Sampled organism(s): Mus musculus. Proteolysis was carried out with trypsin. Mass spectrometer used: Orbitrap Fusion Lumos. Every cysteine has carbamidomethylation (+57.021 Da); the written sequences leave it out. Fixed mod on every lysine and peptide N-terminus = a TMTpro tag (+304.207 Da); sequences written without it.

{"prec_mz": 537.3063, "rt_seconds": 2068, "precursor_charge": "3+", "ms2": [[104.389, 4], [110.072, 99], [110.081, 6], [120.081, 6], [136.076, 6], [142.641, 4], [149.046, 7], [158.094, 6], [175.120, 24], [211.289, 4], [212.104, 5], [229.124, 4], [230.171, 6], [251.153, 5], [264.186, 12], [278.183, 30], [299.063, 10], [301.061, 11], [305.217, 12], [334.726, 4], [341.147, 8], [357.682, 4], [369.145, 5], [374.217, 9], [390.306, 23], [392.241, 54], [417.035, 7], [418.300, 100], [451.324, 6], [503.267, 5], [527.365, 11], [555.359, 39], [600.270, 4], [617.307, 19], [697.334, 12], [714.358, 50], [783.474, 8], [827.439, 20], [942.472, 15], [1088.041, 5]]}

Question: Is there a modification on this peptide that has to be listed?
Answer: Modifications to report: none.

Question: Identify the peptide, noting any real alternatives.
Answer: IHIDLPNEQAR
Reliability: 0.99
Alternatives: none found

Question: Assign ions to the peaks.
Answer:
- y1+, 175.120
- y3+, 374.217
- y4+, 503.267
- y5+, 617.307
- y6+, 714.358
- y6++, 357.682
- y7+, 827.439
- y8+, 942.472
- b1+, 418.300
- b2+, 555.359
- b2++, 278.183
- b3++, 334.726
- b4+, 783.474
- b4++, 392.241
- y1-NH3+, 158.094
- y5-NH3+, 600.270
- y6-NH3+, 697.334
- a1+, 390.306
- a2+, 527.365
- PN internal, 212.104
- HI internal, 251.153
- PNE internal, 341.147
- imm(H), 110.072
- cleaved tag, 305.217

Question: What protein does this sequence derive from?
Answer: 26S proteasome regulatory subunit 10B (Psmc6, P62334), residues 299 to 309.